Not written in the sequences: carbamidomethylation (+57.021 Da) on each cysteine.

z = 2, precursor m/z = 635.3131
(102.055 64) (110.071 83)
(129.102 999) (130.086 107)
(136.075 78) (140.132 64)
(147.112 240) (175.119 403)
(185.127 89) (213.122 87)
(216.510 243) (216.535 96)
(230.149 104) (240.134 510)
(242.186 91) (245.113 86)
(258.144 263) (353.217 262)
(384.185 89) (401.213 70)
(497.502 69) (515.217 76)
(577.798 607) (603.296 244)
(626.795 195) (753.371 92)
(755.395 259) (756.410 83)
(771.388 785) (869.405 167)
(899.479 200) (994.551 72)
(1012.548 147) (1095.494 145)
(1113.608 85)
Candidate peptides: unknown
Measured neutral mass: 1268.612 Da

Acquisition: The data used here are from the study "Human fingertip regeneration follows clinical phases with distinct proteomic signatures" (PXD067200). Origin (species): Homo sapiens. Conditions of this sample: material: wound fluid; clinical group: fingertip amputation wound; treatment: silicone finger cap. The digesting enzyme was trypsin. Measured on Q Exactive HF.